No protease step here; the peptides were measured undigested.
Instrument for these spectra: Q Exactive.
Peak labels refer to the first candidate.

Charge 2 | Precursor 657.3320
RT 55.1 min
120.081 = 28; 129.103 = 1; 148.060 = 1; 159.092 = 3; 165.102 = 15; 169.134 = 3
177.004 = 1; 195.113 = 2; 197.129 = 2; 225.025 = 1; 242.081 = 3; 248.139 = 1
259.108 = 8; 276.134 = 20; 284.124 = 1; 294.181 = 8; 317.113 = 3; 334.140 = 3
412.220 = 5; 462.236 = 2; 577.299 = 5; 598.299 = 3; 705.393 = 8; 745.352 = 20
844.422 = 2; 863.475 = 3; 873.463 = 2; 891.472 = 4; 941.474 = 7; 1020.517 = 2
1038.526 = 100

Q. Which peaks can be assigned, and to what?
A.
  148.060 y(1) +E
  334.140 y(2) +W
  462.236 y(3) +K
  745.352 y(6) +PAD
  844.422 y(7) +V
  941.474 y(8) +P
  1038.526 y(9) +P
  276.134 b(2) +FQ
  1020.517 y(9)-H2O
  259.108 b(2)-NH3
  248.139 a(2)
  169.134 internal PV-CO
  195.113 internal PP
  197.129 internal PV
  284.124 internal PAD
  294.181 internal PPV
  412.220 internal PADK
  577.299 internal PPVPAD
  598.299 internal PADKW
  120.081 immonium F
  159.092 immonium W

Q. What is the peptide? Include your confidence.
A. FQPPVPADKWE (very high, 99%)

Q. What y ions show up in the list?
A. y1, y2, y3, y6, y7, y8 and y9.